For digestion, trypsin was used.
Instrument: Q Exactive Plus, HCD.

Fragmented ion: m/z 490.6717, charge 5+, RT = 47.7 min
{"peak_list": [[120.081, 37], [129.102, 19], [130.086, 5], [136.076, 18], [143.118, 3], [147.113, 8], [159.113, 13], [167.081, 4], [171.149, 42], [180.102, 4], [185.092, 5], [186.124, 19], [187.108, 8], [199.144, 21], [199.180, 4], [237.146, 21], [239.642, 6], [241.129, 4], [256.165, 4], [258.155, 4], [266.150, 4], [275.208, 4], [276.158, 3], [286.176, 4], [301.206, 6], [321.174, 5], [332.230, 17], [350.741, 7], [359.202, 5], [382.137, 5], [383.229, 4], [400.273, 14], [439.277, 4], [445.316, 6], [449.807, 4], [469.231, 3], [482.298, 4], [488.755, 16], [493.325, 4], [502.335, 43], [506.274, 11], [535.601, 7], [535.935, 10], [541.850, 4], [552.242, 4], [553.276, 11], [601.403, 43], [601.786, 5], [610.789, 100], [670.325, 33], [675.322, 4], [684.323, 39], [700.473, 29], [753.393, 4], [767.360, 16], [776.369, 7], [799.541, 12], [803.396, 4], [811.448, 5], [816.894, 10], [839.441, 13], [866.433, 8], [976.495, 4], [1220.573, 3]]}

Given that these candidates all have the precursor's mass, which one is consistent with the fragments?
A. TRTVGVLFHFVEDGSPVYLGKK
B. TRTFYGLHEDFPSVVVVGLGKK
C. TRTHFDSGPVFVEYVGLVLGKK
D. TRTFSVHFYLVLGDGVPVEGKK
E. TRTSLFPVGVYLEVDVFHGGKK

B. The number of matched b and y ions is 7 for A, 25 for B, 7 for C, 9 for D and 7 for E.

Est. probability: 0.99
Assigned peaks: 120.08 (Imm-F) | 129.10 (y1-H2O) | 130.09 (y1-NH3) | 136.08 (Imm-Y) | 147.11 (y1) | 159.11 (internal SV-CO) | 167.08 (internal PS-H2O) | 171.15 (internal VV-CO) | 185.09 (internal PS) | 186.12 (internal GK) | 187.11 (internal SV) | 199.14 (internal VV) | 241.13 (b2-NH3) | 256.17 (internal VVG) | 258.16 (b2) | 275.21 (y2) | 286.18 (internal SVV) | 301.21 (y6++) | 332.23 (y3) | 350.74 (y7++) | 359.20 (b3) | 382.14 (internal HED) | 383.23 (internal PSVV) | 400.27 (y8++) | 445.32 (y4) | 449.81 (y9++) | 482.30 (internal PSVVV) | 488.76 (b8++) | 493.33 (y10++) | 502.34 (y5) | 506.27 (b4) | 541.85 (y11++) | 553.28 (b9++) | 601.40 (y6) | 601.79 (b10-H2O++) | 610.79 (b10++) | 675.32 (b11-H2O++) | 684.32 (b11++) | 700.47 (y7) | 767.36 (b13-H2O++) | 776.37 (b13++) | 799.54 (y8) | 811.45 (a7) | 816.89 (b14-H2O++) | 839.44 (b7) | 866.43 (b15-H2O++) | 976.50 (b8) | 1220.57 (b10)